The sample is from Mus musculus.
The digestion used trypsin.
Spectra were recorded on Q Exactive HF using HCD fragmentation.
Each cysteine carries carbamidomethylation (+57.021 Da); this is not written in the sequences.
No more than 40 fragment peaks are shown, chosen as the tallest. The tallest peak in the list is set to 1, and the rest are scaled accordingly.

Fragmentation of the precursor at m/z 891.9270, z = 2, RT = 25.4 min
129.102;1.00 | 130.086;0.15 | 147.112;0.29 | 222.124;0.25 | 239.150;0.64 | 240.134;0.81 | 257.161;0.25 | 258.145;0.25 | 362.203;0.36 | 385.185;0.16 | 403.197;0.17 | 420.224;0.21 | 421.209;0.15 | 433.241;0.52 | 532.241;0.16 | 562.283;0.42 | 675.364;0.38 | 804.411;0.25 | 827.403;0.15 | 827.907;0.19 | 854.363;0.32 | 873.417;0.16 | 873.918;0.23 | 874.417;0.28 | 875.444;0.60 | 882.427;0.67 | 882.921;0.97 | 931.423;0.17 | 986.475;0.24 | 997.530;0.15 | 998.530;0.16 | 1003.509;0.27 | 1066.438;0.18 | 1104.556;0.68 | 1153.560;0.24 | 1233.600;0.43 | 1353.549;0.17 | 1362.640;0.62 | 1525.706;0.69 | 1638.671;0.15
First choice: QKYEETQAELEASQK with an M+1 precursor
Chance of being right: 0.70
Other candidates: Q[Deamidated]KYEETQAELEASQK (confidence 0.20)
Source protein: Myosin-4 (Myh4, Q5SX39)
What each peak is (top candidate):
  147.112 y1
  362.203 y3
  433.241 y4
  562.283 y5
  675.364 y6
  804.411 y7
  875.444 y8
  1003.509 y9
  1104.556 y10
  1233.600 y11
  1362.640 y12
  1525.706 y13
  827.403 y14(2+)
  257.161 b2
  420.224 b3
  129.102 y1-H2O
  130.086 y1-NH3
  258.145 y2-NH3
  986.475 y9-NH3
  239.150 b2-H2O
  240.134 b2-NH3
  403.197 b3-NH3
  532.241 b4-NH3
  882.427 precursor-H2O(2+)
  882.921 precursor-NH3(2+)
  421.209 int(KYE)
  827.907 y14(2+) 13C